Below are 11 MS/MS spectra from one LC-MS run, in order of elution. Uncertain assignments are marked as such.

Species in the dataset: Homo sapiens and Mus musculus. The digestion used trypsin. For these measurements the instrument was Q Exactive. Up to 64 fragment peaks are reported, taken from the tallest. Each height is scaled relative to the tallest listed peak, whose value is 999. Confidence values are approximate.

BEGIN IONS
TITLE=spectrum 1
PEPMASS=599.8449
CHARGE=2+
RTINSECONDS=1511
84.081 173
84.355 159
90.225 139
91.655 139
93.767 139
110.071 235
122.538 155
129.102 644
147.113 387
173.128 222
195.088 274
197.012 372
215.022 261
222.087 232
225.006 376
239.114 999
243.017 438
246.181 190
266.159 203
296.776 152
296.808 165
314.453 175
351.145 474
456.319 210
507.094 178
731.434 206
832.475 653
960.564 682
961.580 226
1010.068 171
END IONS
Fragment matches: y(1) +K (147.11), y(2) +V (246.18), y(4) +PI (456.32), y(7) +STS (731.43), y(8) +T (832.48), y(9) +K (960.56), b(2) +TH (239.11), y(1)-H2O (129.10), imm K-NH3 (84.08), imm H (110.07)
Candidate peptides:
  THKTSTSPIVK [0.99]
Modified residues: none; Error: +2.9 ppm; Neutral mass: 1197.675 Da; Cleavage: one end was not made by the enzyme

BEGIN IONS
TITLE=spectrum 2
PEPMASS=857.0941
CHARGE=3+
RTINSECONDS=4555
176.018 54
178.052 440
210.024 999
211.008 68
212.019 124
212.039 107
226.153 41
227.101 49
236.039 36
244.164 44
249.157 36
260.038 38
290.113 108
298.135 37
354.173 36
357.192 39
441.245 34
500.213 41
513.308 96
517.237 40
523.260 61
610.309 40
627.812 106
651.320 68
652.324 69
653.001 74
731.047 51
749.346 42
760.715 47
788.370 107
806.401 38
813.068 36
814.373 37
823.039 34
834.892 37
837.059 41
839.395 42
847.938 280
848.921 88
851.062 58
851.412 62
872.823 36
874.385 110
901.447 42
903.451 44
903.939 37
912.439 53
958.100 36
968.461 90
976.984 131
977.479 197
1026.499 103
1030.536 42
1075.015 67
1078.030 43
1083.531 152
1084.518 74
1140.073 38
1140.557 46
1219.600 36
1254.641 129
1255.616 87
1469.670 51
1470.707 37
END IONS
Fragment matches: y(4) (523.26), y(5) +Q (651.32), y(6) +H (788.37), y(7) +L (901.45), y(10) +PQQ (1254.64), y(10)++ (627.81), y(14)++ (847.94), y(15)++ +E (912.44), y(16)++ +E (976.98), y(17)++ +V (1026.50), y(18)++ +N (1083.53), y(19)++ +L (1140.07), y(21)+++ +GT (813.07), b(3) +MGT (290.11), b(5) +LN (517.24), b(8) +VEE (874.39), y(9)-NH3 (1140.56), y(15)-H2O++ (903.45), y(15)-NH3++ (903.94), y(16)-NH3++ (968.46), y(18)-NH3++ (1075.02), b(5)-NH3 (500.21), prec-NH3+++ (851.06), int. QPQ (354.17), y(5) iso1 (652.32), y(16)++ iso1 (977.48)
Candidate peptides:
  MGTLNVEEPKSQPQQLHQGQYR picked at isotope +1 [0.90]
Modified residues: none; Protein: Tudor domain-containing protein 3 (TDRD3, Q9H7E2); Organism: Homo sapiens; Neutral mass: 2568.260 Da (M+1 peak)

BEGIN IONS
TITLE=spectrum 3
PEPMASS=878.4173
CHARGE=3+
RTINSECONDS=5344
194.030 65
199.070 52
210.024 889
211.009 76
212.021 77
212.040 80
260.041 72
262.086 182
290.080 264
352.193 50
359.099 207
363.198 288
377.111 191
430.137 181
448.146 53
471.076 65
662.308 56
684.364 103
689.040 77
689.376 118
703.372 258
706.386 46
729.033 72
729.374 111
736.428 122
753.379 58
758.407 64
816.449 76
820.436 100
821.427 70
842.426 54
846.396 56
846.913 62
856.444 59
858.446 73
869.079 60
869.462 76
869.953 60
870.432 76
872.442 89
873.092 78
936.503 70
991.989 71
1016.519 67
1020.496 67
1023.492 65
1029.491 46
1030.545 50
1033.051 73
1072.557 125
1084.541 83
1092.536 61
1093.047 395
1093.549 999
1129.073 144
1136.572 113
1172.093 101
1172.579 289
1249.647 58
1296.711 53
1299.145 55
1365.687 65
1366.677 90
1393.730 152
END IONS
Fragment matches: y(6) (706.39), y(7) +N (820.44), y(14)++ (858.45), y(16)++ +GV (936.50), y(17)++ +C(+57.02) (1016.52), y(19)++ +PG (1093.55), y(20)++ +A (1129.07), y(21)++ +S (1172.58), b(2) +C(+57.02)E (290.08), b(3) +S (377.11), b(4) +A (448.15), y(9)-H2O (1030.55), y(19)-H2O++ (1084.54), b(3)-H2O (359.10), b(4)-H2O (430.14), a(2) (262.09)
Candidate peptides:
  C(+57.02)ESAPGC(+57.02)GVWQ(+0.98)RPVIDNPNYKGK [0.40]
  C(+57.02)ESAPGC(+57.02)GVWQRPVIDN(+0.98)PNYKGK [0.40]
The doubt is over which residue is modified.
Neutral mass: 2632.230 Da

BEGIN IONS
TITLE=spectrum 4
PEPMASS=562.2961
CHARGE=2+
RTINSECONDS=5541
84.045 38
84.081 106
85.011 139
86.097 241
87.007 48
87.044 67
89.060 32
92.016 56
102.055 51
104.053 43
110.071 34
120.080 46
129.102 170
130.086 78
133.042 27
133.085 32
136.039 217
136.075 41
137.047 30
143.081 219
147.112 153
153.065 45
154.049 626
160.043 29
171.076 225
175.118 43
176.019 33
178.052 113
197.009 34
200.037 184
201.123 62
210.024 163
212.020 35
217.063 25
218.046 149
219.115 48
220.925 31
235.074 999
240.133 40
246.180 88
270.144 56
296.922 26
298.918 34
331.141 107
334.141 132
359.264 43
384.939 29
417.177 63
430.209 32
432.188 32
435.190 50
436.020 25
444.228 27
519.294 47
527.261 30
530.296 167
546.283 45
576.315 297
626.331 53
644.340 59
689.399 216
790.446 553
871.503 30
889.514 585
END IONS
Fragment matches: y(1) +K (147.11), y(2) +V (246.18), y(3) +L (359.26), y(4) +C(+57.02) (519.29), y(5) +G (576.32), y(6) +L (689.40), y(7) +T (790.45), y(8) +V (889.51), b(2) +SM(+15.99) (235.07), b(3) +V (334.14), b(4) +T (435.19), y(1)-H2O (129.10), y(1)-NH3 (130.09), y(8)-H2O (871.50), b(2)-CH4SO (171.08), b(2)-H2O (217.06), b(3)-CH4SO (270.14), b(4)-H2O (417.18), prec-CH4SO++ (530.30), int. VT (201.12), int. LGC(+57.02) (331.14), int. GC(+57.02)LV (430.21), int. TLGC(+57.02) (432.19), int. LGC(+57.02)L (444.23), imm K-NH3 (84.08), imm L/I (86.10), imm M (104.05), imm C(cam) (133.04)
Candidate peptides:
  SM(+15.99)VTLGC(+57.02)LVK [0.99]
Modified residues: oxidation on M2 and carbamidomethylation on C7; Error: -0.0 ppm; Neutral mass: 1122.578 Da; Cleavage: one end was not made by the enzyme

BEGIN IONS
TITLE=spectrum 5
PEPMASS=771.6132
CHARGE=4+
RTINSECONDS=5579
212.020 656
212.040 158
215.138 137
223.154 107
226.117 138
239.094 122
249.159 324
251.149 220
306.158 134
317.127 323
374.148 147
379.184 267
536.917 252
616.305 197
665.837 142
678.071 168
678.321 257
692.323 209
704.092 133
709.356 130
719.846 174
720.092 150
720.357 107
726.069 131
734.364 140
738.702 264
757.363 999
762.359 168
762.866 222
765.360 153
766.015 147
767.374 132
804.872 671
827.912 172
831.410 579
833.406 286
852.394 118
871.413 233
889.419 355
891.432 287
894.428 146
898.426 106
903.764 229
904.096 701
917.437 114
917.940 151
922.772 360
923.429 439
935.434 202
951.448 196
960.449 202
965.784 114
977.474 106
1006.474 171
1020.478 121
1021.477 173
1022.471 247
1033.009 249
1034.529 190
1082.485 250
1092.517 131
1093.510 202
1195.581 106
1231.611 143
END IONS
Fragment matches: y(2) +MR (306.16), y(6) (757.36), y(6)++ (379.18), y(7) +H (894.43), y(8) +G (951.45), y(9) +M (1082.49), y(10) +I (1195.58), y(12)++ +GM (692.32), y(14)++ +PQ (804.87), y(14)+++ (536.92), y(17)++ +GPA (917.44), y(24)+++ (871.41), y(25)+++ +P (903.76), y(26)+++ +G (922.77), b(3) +GMQ (317.13), b(4) +G (374.15), b(19)-H2O++ (935.43), int. GPA (226.12), y(25)+++ iso1 (904.10), y(17)++ iso1 (917.94)
Candidate peptides:
  GMQGPPGPRENQGPAPQGMIMGHPPQEMR picked at isotope +1 [0.85]
Modified residues: none; Protein: pre-mRNA 3' end processing protein WDR33 (WDR33, Q9C0J8); Organism: Homo sapiens; Neutral mass: 3082.424 Da (M+1 peak)

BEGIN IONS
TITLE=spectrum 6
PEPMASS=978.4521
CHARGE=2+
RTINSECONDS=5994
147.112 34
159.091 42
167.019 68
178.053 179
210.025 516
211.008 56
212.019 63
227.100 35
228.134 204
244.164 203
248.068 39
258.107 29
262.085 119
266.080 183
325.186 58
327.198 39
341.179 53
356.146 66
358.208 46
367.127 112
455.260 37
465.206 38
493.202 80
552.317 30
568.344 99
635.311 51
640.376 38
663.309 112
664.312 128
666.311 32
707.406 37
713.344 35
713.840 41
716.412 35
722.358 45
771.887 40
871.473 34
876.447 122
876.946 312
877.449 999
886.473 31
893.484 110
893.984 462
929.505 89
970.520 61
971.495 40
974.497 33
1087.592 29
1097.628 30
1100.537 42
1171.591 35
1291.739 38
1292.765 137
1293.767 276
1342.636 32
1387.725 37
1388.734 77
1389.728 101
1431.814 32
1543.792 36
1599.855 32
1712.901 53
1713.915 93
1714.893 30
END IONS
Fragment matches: y(2) +C(+57.02)S (266.08), y(3) +T (367.13), b(2) +LN (228.13), b(3) +V (327.20), b(4) +Q (455.26), y(2)-H2O (248.07), b(13)-NH3++ (713.34), imm W (159.09), b(13)-NH3++ iso1 (713.84)
Candidate peptides:
  LNVQKSNWEAGNTFTC(+57.02)S [0.85]
Modified residues: carbamidomethylation on C16; Error: +2.7 ppm; Neutral mass: 1954.890 Da; Cleavage: one end was not made by the enzyme

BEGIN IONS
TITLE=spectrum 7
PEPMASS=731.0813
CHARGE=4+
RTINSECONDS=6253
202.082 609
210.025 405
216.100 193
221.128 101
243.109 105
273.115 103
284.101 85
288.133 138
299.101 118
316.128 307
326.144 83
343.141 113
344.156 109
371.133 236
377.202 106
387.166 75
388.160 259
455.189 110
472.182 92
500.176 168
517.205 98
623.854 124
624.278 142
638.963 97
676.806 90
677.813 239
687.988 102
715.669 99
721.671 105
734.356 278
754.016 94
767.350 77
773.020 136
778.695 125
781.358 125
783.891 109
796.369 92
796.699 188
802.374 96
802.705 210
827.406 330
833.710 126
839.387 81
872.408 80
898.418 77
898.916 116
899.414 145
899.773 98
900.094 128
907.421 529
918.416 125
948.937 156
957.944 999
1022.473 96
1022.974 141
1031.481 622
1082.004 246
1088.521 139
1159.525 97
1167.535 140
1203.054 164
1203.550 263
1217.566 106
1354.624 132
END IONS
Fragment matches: y(3) +TEK (377.20), y(6) +NHH(+15.99) (781.36), y(7) +H (918.42), y(9) +GL (1088.52), y(10) +E (1217.57), y(11) +H (1354.62), y(11)++ (677.81), y(12)++ +L (734.36), y(13)++ +V (783.89), y(14)++ +S (827.41), y(15)++ +C(+57.02) (907.42), y(16)++ +T (957.94), y(16)+++ (638.96), y(17)++ +F (1031.48), y(17)+++ (687.99), y(18)++ +T (1082.00), y(18)+++ (721.67), y(20)++ +GN (1167.54), y(20)+++ (778.70), y(21)++ +A (1203.05), y(21)+++ (802.37), b(2) +SN (202.08), b(3) +W (388.16), b(4) +E (517.21), y(15)-H2O++ (898.42), y(15)-NH3++ (898.92), y(16)-H2O++ (948.94), y(17)-H2O++ (1022.47), y(17)-NH3++ (1022.97), b(3)-NH3 (371.13), b(4)-NH3 (500.18), int. NT (216.10), int. AGN (243.11), int. WE-CO (288.13), int. WE (316.13), int. AGNT (344.16), int. WEA (387.17), y(21)+++ iso1 (802.71), y(15)-NH3++ iso1 (899.41), y(21)++ iso1 (1203.55)
Candidate peptides:
  SNWEAGNTFTC(+57.02)SVLHEGLHNHH(+15.99)TEK [0.35]
  SNWEAGNTFTC(+57.02)SVLHEGLHNH(+15.99)HTEK [0.35]
The doubt is over which residue is modified.
Neutral mass: 2920.296 Da

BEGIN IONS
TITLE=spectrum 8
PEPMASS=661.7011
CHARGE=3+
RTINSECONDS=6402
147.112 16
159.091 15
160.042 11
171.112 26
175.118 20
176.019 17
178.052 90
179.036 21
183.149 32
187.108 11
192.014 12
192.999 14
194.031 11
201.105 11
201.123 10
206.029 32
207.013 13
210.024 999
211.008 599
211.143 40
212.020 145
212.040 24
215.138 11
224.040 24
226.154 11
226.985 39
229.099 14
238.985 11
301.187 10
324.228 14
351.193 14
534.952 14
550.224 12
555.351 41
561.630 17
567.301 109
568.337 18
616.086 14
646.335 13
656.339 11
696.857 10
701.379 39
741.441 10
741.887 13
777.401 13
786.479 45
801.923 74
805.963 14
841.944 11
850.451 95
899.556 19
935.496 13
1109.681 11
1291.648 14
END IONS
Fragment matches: y(1) +K (147.11), y(11) (1291.65), y(11)++ (646.34), y(12)++ +T (696.86), y(14)++ +PL (801.92), y(15)++ +P (850.45), y(15)+++ (567.30), y(17)++ +GL (935.50), b(2) +LG (171.11), y(2)-NH3 (201.12), y(15)-NH3++ (841.94)
Candidate peptides:
  LGLPPLTPEQQEALQKAK with a sodium ion in place of a proton (+21.982 Da) (unlocalised) [0.40]
Neutral mass: 1982.081 Da

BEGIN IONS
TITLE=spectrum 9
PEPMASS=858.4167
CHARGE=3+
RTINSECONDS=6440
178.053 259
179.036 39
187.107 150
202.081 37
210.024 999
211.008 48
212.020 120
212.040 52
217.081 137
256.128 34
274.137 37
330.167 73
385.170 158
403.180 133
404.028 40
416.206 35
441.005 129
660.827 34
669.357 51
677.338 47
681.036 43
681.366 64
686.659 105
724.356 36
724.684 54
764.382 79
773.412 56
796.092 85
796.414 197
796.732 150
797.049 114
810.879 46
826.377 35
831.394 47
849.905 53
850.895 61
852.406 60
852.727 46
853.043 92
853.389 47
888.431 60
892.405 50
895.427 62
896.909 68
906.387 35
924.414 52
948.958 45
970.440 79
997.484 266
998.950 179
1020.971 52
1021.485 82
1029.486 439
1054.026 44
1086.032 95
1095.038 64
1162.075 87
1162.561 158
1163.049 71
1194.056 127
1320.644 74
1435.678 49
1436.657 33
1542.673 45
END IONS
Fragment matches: y(8) (1021.49), y(10) +WL (1320.64), y(10)++ (660.83), y(11) +D (1435.68), y(13)++ +HQ (850.90), y(14)++ +M(+15.99) (924.41), y(16)++ +PI (1029.49), y(17)++ +L (1086.03), y(19)++ +SE (1194.06), b(2) +SV (187.11), b(3) +S (274.14), b(4) +E (403.18), y(16)-CH4SO++ (997.48), y(16)-NH3++ (1020.97), y(17)-CH4SO++ (1054.03), b(3)-H2O (256.13), b(4)-H2O (385.17), prec-H2O+++ (852.41), prec-NH3+++ (852.73), int. SEL (330.17)
Candidate peptides:
  SVSELPIM(+15.99)HQDWLN(-17.03)GKEFKC(+57.02)R [0.35]
Neutral mass: 2572.228 Da

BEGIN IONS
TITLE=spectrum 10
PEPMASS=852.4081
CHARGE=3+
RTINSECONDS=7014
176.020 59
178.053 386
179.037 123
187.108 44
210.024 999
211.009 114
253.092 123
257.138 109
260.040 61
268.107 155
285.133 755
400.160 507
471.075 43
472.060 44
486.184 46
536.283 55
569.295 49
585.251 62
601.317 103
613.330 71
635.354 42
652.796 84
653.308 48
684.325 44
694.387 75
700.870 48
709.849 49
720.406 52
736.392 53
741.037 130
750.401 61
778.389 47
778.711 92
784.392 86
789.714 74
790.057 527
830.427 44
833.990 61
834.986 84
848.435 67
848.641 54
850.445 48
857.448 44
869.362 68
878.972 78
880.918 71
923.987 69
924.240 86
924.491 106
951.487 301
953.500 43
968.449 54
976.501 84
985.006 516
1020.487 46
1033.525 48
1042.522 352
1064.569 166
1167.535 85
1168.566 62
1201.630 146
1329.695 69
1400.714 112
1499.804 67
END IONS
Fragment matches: b(10) (1168.57)
Candidate peptides:
  AIHTPTEDRFRYSAADQ(+0.98)TSPYK [0.45]
  AIHTPTEDRFRYSAADQTSPYK picked at isotope +1 [0.10]
Either deamidation, or the instrument picked a heavier isotope.
Neutral mass: 2554.202 Da

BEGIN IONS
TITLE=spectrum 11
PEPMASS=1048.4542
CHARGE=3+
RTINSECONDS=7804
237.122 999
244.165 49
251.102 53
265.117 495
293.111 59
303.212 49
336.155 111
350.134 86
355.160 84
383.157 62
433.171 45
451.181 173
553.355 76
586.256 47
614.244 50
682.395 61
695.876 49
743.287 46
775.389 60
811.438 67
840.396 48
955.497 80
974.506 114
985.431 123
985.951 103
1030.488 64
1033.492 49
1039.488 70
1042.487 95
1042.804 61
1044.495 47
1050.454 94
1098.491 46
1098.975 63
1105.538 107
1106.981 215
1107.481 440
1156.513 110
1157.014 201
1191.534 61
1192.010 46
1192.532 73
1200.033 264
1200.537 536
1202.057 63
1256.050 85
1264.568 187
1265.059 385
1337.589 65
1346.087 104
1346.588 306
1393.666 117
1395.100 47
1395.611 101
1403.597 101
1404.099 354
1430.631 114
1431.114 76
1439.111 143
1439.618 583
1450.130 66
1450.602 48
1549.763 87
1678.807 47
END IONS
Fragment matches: y(2) +KR (303.21), y(4) +HL (553.36), y(5) +E (682.40), y(6) +E (811.44), y(7) +Y (974.51), y(8) +M (1105.54), y(10) +C(+57.02)K (1393.67), y(12) +GV (1549.76), y(12)++ (775.39), y(13) +E (1678.81), y(15)++ +C(+57.02)M (985.43), y(17)++ +NE (1106.98), y(18)++ +V (1156.51), y(19)++ +S (1200.03), y(20)++ +E (1264.57), y(21)++ +Y (1346.09), y(22)++ +D (1403.60), y(23)++ +A (1439.11), b(2) +TY (265.12), b(3) +A (336.16), b(4) +D (451.18), b(5) +Y (614.24), b(6) +E (743.29), y(20)-NH3++ (1256.05), y(22)-NH3++ (1395.10), b(4)-H2O (433.17), a(2) (237.12), int. YE (293.11), int. YAD (350.13), y(17)++ iso1 (1107.48), y(18)++ iso1 (1157.01), y(19)++ iso1 (1200.54), y(20)++ iso1 (1265.06), y(21)++ iso1 (1346.59), y(22)-NH3++ iso1 (1395.61), y(22)++ iso1 (1404.10), y(23)++ iso1 (1439.62)
Candidate peptides:
  TYADYESVNEC(+57.02)MEGVC(+57.02)KMYEEHLKR picked at isotope +2 [0.99]
Modified residues: carbamidomethylation on C11 and carbamidomethylation on C16; Neutral mass: 3142.341 Da (M+2 peak)